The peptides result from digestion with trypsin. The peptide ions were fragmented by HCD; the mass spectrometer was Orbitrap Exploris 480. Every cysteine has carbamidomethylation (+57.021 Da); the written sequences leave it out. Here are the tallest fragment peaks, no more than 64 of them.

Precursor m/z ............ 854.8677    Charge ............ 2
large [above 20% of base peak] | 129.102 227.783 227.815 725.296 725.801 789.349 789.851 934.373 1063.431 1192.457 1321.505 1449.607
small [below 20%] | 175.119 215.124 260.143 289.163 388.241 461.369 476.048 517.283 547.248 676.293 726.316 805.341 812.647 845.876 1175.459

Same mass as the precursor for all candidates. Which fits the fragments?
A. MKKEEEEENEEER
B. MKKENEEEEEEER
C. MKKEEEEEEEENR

Final answer: C, MKKEEEEEEEENR. Matching the b and y ions to the spectrum gives 13 for A, 9 for B and 15 for C.

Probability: 0.99
Explained peaks: 175.119 -> y_1; 260.143 -> b_2; 289.163 -> y_2; 388.241 -> b_3; 517.283 -> b_4; 547.248 -> y_4; 676.293 -> y_5; 725.296 -> y_11++; 725.801 -> y_11++ isotope; 789.349 -> y_12++; 789.851 -> y_12++ isotope; 805.341 -> y_6; 845.876 -> precursor-H2O++; 934.373 -> y_7; 1063.431 -> y_8; 1192.457 -> y_9; 1321.505 -> y_10; 1449.607 -> y_11